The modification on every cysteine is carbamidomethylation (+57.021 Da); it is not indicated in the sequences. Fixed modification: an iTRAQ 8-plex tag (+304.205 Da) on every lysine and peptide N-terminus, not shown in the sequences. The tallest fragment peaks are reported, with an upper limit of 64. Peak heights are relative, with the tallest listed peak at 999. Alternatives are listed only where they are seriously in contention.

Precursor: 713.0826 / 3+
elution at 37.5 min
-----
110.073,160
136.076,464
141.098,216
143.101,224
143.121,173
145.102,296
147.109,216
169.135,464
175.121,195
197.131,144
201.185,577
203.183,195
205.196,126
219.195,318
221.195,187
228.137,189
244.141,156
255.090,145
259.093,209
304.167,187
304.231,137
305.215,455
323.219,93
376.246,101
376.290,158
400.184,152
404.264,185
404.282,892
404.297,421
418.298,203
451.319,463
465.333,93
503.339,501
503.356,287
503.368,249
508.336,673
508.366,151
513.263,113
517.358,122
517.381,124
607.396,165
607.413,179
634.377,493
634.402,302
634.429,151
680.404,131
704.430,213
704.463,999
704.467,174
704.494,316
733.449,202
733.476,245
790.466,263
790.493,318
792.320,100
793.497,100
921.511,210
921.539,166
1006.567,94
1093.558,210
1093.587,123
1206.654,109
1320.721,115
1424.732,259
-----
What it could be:
- VVMVGMN(deam)GLNIPVGK (0.95)
Calculated monoisotopic mass: 2136.2260 Da
Cleavages seen: 13 of 14
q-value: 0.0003
Neutral mass: 2136.226 Da
Order not shown by the fragments: N7-G8
Annotation:
mz,ion
305.22,intact tag
376.29,a1
400.18,internal N(deam)GLN
404.28,b1
451.32,y1
503.36,b2
508.34,y2
607.41,y3
634.40,b3
704.46,y4
733.45,b4
790.49,b5
921.51,b6
1093.56,b8
1206.65,b9
1320.72,b10

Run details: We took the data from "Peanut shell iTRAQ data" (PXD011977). The origin of the sample is Arachis hypogaea. Sample conditions: run type: fraction series; material: shell; extract: high-pH reversed-phase peptide fraction; itraq channels: mixed treatment conditions. The digesting enzyme was trypsin. Note that the instrument was TripleTOF 5600.